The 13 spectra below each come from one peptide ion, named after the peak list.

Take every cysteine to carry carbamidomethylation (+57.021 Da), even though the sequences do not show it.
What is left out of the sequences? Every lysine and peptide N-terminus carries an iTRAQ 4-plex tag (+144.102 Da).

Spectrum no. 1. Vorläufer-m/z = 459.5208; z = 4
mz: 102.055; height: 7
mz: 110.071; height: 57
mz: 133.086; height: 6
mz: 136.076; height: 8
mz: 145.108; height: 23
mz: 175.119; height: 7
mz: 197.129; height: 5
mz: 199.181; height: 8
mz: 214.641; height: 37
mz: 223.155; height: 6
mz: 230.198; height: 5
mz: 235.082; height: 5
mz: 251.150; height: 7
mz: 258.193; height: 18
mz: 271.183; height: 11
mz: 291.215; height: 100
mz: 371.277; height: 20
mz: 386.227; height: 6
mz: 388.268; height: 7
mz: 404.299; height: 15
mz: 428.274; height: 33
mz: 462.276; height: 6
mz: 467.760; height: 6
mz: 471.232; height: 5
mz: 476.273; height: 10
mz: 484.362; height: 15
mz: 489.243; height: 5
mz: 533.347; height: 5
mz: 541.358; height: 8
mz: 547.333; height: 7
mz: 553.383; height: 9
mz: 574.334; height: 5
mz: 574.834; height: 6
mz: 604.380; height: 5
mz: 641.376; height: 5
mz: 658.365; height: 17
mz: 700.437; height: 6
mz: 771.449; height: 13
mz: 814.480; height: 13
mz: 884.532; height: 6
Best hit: LILSENHLTELHK
Estimated probability: 99%
Fragment annotation: 102.06 = imm(E); 110.07 = imm(H); 145.11 = whole tag; 214.64 = y2(2+); 223.16 = HL-CO internal; 230.20 = a1; 251.15 = HL internal; 258.19 = b1; 271.18 = y3(2+); 291.22 = y1; 371.28 = b2; 386.23 = y5(2+); 428.27 = y2; 467.76 = b7-NH3(2+); 476.27 = b7(2+); 484.36 = b3; 541.36 = y3; 553.38 = b4-H2O; 574.33 = b9-H2O(2+); 574.83 = b9-H2O(2+)+i; 700.44 = b5; 771.45 = y5; 814.48 = b6; 884.53 = y6

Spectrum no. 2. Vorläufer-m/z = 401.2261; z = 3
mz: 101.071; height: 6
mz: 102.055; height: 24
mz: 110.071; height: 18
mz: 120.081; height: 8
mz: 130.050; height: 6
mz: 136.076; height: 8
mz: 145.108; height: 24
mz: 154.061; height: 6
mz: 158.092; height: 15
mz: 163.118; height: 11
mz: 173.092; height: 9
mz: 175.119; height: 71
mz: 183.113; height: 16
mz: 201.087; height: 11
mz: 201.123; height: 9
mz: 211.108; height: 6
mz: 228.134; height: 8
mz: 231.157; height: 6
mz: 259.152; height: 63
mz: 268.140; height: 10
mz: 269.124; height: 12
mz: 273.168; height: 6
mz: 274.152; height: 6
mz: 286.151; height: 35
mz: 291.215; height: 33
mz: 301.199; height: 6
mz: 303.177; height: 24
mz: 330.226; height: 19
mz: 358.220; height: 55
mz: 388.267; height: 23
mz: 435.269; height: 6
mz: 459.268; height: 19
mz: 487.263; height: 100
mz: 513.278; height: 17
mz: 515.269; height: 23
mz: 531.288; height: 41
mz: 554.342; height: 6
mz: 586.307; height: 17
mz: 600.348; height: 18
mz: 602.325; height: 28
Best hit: NVELAEVQR
Estimated probability: 99%
Fragment annotation: 101.07 = imm(Q); 102.06 = imm(E); 145.11 = whole tag; 158.09 = y1-NH3; 173.09 = AE-CO internal; 175.12 = y1; 201.09 = AE internal; 228.13 = VQ internal; 231.16 = a1; 259.15 = b1; 286.15 = y2-NH3; 303.18 = y2; 330.23 = a2; 358.22 = b2; 459.27 = a3; 487.26 = b3; 513.28 = y4-H2O; 531.29 = y4; 600.35 = b4; 602.33 = y5

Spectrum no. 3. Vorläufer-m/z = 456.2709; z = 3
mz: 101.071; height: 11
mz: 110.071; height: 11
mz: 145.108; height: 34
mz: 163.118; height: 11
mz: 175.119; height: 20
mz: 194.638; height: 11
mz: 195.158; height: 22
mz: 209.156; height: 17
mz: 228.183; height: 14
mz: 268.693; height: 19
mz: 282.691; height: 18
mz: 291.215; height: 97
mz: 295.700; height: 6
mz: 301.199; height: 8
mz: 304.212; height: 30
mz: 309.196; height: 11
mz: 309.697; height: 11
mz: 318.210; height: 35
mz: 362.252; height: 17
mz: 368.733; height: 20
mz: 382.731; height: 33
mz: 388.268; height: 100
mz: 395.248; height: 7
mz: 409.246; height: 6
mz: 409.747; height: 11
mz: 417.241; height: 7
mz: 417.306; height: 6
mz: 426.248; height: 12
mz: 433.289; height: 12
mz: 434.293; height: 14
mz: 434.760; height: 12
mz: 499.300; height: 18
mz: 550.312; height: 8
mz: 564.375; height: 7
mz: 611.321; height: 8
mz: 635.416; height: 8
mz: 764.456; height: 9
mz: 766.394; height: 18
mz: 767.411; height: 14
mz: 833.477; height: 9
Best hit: KFAESQPK
Estimated probability: 99%
Fragment annotation: 101.07 = imm(Q); 145.11 = whole tag; 194.64 = y2(2+); 209.16 = b1(2+); 282.69 = b2(2+); 291.22 = y1; 309.70 = b3-NH3(2+); 318.21 = b3(2+); 382.73 = b4(2+); 388.27 = y2; 417.24 = b5-H2O(2+); 417.31 = b1; 426.25 = b5(2+); 499.30 = y3-NH3; 564.38 = b2; 635.42 = b3; 764.46 = b4; 833.48 = b5-H2O

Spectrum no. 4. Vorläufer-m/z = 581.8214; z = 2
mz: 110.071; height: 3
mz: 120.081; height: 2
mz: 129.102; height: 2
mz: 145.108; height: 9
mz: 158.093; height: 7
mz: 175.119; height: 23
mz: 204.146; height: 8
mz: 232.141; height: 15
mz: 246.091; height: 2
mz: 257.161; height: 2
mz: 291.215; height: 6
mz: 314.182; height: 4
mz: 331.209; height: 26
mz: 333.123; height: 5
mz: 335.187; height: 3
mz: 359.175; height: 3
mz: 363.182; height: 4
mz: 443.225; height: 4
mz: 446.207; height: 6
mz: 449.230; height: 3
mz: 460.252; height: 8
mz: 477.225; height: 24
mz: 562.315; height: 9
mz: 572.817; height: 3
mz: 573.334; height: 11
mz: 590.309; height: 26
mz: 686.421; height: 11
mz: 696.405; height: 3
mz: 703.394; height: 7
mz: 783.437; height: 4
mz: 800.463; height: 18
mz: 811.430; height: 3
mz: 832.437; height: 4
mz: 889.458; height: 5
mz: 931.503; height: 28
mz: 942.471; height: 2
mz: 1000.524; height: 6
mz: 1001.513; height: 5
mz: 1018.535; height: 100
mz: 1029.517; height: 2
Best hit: SMNLIEGVR
Estimated probability: 99%
Fragment annotation: 145.11 = whole tag; 158.09 = y1-NH3; 175.12 = y1; 204.15 = a1; 232.14 = b1; 246.09 = MN internal; 257.16 = y2-NH3; 314.18 = y3-NH3; 331.21 = y3; 335.19 = a2; 359.18 = MNL internal; 363.18 = b2; 443.23 = y4-NH3; 449.23 = a3; 460.25 = y4; 477.23 = b3; 562.32 = a4; 572.82 = precursor-H2O(2+); 573.33 = y5; 590.31 = b4; 686.42 = y6; 703.39 = b5; 783.44 = y7-NH3; 800.46 = y7; 832.44 = b6; 889.46 = b7; 931.50 = y8

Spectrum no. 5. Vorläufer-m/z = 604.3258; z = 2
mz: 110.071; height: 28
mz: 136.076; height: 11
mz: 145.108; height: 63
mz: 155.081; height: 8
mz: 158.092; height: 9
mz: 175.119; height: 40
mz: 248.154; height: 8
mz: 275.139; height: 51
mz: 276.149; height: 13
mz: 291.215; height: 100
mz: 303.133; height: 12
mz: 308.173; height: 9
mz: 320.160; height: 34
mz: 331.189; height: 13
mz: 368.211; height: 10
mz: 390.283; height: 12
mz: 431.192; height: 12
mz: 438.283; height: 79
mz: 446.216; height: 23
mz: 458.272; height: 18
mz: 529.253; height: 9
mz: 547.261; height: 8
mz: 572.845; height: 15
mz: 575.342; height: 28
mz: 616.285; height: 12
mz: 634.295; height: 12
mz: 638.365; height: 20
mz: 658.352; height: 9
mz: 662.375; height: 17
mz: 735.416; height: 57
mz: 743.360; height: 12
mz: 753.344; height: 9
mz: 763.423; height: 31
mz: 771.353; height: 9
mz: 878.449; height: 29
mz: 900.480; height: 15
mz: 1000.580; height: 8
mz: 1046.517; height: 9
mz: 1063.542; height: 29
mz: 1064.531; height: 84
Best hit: YLEAEPVSR
Estimated probability: 90%
Fragment annotation: 136.08 = imm(Y); 145.11 = whole tag; 158.09 = y1-NH3; 175.12 = y1; 308.17 = b1; 458.27 = y4; 658.35 = y6; 900.48 = y8

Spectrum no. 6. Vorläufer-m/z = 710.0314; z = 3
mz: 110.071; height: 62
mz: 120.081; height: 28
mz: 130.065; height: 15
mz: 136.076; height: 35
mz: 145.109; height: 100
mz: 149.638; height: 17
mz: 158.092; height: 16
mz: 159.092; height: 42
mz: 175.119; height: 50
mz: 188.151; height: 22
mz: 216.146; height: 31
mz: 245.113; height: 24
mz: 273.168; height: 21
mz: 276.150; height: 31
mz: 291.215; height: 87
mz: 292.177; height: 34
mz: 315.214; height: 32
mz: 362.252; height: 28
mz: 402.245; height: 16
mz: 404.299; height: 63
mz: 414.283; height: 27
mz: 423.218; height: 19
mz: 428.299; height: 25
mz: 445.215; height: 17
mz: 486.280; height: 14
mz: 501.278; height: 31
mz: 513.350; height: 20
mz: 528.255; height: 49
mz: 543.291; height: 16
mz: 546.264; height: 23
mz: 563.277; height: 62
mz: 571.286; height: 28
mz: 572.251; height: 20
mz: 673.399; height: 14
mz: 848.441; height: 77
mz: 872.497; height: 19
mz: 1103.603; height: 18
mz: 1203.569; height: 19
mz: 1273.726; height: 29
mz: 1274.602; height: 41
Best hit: MHTTFEHDIQALGTQVR
Estimated probability: 90%
Fragment annotation: 110.07 = imm(H); 120.08 = imm(F); 145.11 = whole tag; 158.09 = y1-NH3; 175.12 = y1; 276.15 = b1; 402.25 = y3; 543.29 = y5-NH3; 572.25 = b8(2+); 673.40 = y6; 872.50 = y8

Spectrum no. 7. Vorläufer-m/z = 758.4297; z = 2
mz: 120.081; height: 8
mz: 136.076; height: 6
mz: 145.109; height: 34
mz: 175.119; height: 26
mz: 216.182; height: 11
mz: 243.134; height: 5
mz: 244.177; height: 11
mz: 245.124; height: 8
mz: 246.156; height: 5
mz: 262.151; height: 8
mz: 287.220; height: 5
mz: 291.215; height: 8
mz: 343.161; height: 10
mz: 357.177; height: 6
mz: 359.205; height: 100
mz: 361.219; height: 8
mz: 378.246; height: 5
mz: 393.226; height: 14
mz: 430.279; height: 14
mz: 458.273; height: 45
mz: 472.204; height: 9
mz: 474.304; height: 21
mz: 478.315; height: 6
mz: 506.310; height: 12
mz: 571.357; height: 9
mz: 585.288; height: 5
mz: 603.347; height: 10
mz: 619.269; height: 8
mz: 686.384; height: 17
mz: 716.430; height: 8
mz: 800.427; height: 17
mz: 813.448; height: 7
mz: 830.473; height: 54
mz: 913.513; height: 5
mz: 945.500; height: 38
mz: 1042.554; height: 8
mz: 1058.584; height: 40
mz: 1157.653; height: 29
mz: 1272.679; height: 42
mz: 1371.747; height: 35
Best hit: VDVIDNIEIVSR
Estimated probability: 99%
Fragment annotation: 145.11 = whole tag; 175.12 = y1; 216.18 = a1; 243.13 = IE internal; 244.18 = b1; 245.12 = y2-NH3; 262.15 = y2; 343.16 = IDN internal; 357.18 = NIE internal; 359.21 = b2; 361.22 = y3; 430.28 = a3; 458.27 = b3; 472.20 = DNIE internal; 474.30 = y4; 571.36 = b4; 603.35 = y5; 686.38 = b5; 716.43 = y6; 800.43 = b6; 813.45 = y7-NH3; 830.47 = y7; 913.51 = b7; 945.50 = y8; 1042.55 = b8; 1058.58 = y9; 1157.65 = y10; 1272.68 = y11

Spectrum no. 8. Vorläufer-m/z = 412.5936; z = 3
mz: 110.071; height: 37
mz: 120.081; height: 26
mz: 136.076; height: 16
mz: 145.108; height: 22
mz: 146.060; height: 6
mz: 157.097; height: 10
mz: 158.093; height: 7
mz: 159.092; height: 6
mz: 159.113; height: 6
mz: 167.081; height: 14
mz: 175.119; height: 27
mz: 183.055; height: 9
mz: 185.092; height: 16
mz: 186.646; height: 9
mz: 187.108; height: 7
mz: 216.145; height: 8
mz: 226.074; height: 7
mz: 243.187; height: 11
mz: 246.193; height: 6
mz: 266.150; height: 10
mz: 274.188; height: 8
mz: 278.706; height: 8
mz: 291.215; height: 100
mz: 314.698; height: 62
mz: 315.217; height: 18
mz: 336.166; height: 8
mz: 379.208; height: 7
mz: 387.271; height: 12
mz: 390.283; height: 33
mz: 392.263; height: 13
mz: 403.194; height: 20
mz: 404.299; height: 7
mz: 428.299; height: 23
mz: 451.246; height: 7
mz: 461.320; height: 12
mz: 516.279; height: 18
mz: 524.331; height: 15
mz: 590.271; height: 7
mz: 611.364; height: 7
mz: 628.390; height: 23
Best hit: RVIDFAVK
Estimated probability: 99%
Fragment annotation: 120.08 = imm(F); 145.11 = whole tag; 274.19 = y1-NH3; 291.22 = y1; 314.70 = b4(2+); 390.28 = y2; 461.32 = y3; 611.36 = b4-NH3; 628.39 = b4

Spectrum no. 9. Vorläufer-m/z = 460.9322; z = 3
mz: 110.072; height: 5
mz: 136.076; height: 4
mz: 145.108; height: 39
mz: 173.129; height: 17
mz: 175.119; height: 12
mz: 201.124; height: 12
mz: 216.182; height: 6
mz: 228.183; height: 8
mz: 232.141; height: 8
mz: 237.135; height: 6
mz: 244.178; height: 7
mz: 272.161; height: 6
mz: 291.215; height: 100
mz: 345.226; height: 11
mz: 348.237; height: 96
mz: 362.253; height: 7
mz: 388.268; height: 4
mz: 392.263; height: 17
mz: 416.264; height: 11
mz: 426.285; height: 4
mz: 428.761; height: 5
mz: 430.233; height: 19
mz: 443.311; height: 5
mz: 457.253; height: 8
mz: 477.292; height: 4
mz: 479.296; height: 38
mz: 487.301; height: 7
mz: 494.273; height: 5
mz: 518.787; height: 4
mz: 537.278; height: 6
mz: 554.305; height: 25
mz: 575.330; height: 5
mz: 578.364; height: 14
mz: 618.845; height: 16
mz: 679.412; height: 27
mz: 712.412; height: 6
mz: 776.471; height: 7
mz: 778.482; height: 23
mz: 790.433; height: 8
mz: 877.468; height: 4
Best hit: SLAASPRPPQGR
Estimated probability: 99%
Fragment annotation: 145.11 = whole tag; 175.12 = y1; 232.14 = b1; 345.23 = b2; 388.27 = a3; 416.26 = b3; 457.25 = y4; 487.30 = b4; 518.79 = y10(2+); 537.28 = y5-NH3; 554.31 = y5; 575.33 = b10(2+); 790.43 = y7-NH3; 877.47 = y8-NH3

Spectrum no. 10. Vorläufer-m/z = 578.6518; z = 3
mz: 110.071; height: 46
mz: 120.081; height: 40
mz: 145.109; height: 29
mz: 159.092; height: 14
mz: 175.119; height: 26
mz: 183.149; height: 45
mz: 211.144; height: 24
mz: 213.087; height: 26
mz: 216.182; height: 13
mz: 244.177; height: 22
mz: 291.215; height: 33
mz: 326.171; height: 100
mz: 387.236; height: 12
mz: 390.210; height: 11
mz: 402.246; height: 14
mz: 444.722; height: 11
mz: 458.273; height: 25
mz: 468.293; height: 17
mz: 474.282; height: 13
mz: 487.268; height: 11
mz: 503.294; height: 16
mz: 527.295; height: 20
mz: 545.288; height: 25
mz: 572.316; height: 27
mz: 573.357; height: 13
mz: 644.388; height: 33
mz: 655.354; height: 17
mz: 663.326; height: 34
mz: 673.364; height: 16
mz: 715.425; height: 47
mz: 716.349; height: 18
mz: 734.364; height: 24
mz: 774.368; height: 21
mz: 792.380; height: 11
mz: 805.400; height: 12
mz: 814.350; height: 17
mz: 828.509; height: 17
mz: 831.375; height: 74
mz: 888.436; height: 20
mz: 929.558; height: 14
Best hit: SASLCAATLAAVLWR
Estimated probability: 99%
Fragment annotation: 145.11 = whole tag; 159.09 = imm(W); 175.12 = y1; 390.21 = b3; 474.28 = y3; 503.29 = b4; 644.39 = y5; 663.33 = b5; 715.43 = y6; 716.35 = b6-H2O; 734.36 = b6; 805.40 = b7; 828.51 = y7; 888.44 = b8-H2O; 929.56 = y8

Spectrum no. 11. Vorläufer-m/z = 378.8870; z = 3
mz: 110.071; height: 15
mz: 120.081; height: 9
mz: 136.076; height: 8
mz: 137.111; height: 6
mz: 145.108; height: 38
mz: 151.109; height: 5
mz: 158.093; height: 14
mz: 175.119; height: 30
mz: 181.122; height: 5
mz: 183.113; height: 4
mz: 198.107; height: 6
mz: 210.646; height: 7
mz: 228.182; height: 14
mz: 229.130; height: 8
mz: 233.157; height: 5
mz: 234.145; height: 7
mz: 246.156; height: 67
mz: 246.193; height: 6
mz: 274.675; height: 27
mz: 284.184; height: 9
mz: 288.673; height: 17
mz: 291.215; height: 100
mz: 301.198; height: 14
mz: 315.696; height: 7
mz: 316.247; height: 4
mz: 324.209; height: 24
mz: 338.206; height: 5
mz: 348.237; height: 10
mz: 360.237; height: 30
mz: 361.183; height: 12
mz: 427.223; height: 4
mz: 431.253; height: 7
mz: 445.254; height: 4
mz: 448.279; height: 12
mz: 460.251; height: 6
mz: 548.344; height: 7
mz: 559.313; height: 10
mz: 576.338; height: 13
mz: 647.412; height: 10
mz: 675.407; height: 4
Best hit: RFQVVDAR
Estimated probability: 99%
Fragment annotation: 120.08 = imm(F); 145.11 = whole tag; 151.11 = b1(2+); 158.09 = y1-NH3; 175.12 = y1; 229.13 = y2-NH3; 246.16 = y2; 288.67 = b3(2+); 338.21 = b4(2+); 361.18 = y3; 431.25 = b2-NH3; 445.25 = b6(2+); 448.28 = b2; 460.25 = y4; 548.34 = a3; 576.34 = b3; 647.41 = a4; 675.41 = b4

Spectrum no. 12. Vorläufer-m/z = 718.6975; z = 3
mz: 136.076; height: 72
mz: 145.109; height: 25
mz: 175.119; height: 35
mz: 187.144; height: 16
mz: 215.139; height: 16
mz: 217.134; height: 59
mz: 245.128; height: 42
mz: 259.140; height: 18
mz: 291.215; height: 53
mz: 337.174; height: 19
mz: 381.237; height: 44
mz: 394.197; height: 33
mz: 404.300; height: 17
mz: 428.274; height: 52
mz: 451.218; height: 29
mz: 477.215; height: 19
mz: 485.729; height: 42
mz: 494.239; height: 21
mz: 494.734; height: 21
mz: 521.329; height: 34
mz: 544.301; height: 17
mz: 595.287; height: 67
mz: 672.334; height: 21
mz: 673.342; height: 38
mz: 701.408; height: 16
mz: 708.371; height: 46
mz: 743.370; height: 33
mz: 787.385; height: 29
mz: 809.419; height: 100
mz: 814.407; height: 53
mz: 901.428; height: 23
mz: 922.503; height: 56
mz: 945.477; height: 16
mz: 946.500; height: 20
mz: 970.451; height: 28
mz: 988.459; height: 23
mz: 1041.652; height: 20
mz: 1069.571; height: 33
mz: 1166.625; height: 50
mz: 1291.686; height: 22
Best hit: VHYENNSPFLTITSMTR
Estimated probability: 99%
Fragment annotation: 136.08 = imm(Y); 145.11 = whole tag; 175.12 = y1; 187.14 = LT-CO internal; 215.14 = LT internal; 217.13 = PF-CO internal; 245.13 = PF internal; 259.14 = y2-NH3; 337.17 = b4(2+); 381.24 = b2; 394.20 = b5(2+); 451.22 = b6(2+); 477.22 = y4-NH3; 485.73 = b7-H2O(2+); 494.24 = y4; 494.73 = b7(2+); 544.30 = b3; 595.29 = y5; 673.34 = b4; 708.37 = y6; 787.39 = b5; 809.42 = y7; 901.43 = b6; 922.50 = y8; 970.45 = b7-H2O; 988.46 = b7; 1069.57 = y9; 1166.63 = y10

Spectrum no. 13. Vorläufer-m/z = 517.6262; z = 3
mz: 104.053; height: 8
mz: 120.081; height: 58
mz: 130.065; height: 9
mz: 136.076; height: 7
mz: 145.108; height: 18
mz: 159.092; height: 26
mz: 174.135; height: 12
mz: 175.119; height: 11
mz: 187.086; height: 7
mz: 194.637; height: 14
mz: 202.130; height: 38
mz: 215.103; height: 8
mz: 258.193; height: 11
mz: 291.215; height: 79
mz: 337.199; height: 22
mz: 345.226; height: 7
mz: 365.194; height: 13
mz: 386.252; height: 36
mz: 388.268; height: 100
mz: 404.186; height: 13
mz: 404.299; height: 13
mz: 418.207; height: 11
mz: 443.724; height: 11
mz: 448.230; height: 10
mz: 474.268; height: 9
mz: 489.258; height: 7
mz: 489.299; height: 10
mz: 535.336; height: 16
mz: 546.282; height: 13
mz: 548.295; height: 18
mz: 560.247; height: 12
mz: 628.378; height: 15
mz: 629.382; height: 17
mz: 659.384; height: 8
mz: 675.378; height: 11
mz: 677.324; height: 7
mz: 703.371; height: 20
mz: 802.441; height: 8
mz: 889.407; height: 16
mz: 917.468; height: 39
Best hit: LQMWVDVFPK
Estimated probability: 99%
Fragment annotation: 104.05 = imm(M); 120.08 = imm(F); 145.11 = whole tag; 159.09 = imm(W); 194.64 = y2(2+); 215.10 = VD internal; 258.19 = b1; 291.22 = y1; 386.25 = b2; 388.27 = y2; 489.30 = a3; 535.34 = y3; 675.38 = a4; 703.37 = b4; 802.44 = b5; 917.47 = b6

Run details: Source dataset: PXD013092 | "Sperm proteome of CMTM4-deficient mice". Sample species: Mus musculus. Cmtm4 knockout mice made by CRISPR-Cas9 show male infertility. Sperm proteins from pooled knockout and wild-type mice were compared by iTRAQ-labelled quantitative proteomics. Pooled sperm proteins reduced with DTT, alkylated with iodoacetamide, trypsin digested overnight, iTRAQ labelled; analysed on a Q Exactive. Sample conditions: material: sperm; itraq mix: Cmtm4 knockout and wild type. Proteolysis was carried out with trypsin. Mass spectrometer: Q Exactive.